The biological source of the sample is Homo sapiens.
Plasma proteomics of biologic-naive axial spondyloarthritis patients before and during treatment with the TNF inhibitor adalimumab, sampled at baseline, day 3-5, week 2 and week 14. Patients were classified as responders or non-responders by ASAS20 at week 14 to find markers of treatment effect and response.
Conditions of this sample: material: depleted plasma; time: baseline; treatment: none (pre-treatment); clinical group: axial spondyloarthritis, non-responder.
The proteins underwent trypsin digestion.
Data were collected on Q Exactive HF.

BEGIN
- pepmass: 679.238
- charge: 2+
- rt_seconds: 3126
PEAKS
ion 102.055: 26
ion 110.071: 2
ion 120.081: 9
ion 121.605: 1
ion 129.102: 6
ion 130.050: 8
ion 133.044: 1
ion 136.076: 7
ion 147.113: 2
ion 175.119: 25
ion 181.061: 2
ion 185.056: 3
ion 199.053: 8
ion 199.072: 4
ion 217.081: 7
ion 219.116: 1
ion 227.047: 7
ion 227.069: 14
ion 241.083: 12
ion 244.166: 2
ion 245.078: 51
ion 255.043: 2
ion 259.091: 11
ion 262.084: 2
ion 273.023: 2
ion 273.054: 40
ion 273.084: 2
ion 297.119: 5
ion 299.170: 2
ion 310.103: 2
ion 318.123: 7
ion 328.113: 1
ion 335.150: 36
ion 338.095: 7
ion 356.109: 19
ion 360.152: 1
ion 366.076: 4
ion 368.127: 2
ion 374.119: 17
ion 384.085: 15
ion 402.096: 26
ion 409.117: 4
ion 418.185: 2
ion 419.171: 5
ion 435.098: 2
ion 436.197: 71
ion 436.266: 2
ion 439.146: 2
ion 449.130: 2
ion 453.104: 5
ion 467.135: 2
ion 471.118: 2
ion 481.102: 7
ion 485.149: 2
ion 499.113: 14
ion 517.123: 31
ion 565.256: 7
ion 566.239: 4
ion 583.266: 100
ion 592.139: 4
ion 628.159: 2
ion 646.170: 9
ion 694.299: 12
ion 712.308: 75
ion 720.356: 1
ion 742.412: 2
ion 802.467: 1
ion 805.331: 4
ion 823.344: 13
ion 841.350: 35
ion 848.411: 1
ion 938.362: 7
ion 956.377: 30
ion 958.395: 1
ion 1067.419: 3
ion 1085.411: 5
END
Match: C[+39.9949]EEDEEFTC[+57.0215]R (75%)
Measured neutral mass: 1356.461 Da
Ions assigned: 102.055 -> imm. E; 120.081 -> imm. F; 133.044 -> imm. C(cam); 175.119 -> y1; 217.081 -> int. ED-CO; 241.083 -> int. EE-H2O; 245.078 -> int. ED; 255.043 -> b2-H2O; 259.091 -> int. EE; 262.084 -> int. TC[+57.0215]; 273.054 -> b2; 318.123 -> y2-NH3; 335.150 -> y2; 356.109 -> int. EED-H2O; 374.119 -> int. EED; 384.085 -> b3-H2O; 402.096 -> b3; 418.185 -> y3-H2O; 419.171 -> y3-NH3; 436.197 -> y3; 499.113 -> b4-H2O; 517.123 -> b4; 565.256 -> y4-H2O; 566.239 -> y4-NH3; 583.266 -> y4; 628.159 -> b5-H2O; 646.170 -> b5; 694.299 -> y5-H2O; 712.308 -> y5; 823.344 -> y6-H2O; 841.350 -> y6; 938.362 -> y7-H2O; 956.377 -> y7; 1067.419 -> y8-H2O; 1085.411 -> y8